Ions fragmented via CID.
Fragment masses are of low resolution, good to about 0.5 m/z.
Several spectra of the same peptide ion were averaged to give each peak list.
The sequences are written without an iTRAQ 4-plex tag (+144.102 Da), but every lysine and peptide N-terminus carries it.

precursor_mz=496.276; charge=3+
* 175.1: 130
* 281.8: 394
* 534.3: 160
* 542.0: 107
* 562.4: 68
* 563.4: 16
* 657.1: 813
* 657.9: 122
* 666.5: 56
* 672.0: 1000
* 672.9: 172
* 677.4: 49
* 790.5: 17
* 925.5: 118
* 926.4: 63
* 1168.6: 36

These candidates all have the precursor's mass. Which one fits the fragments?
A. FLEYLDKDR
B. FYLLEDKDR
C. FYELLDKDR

Answer: A, FLEYLDKDR. Ion types: b and y; matched: 9 for A, 6 for B and 7 for C.

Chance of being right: 0.99
Annotation: 175.1 y1 | 562.4 y3 | 281.8 y3++ | 677.4 y4 | 790.5 y5 | 542.0 y7++ | 534.3 b3 | 925.5 b6 | 657.1 b8++ | 563.4 y3 isotope | 926.4 b6 isotope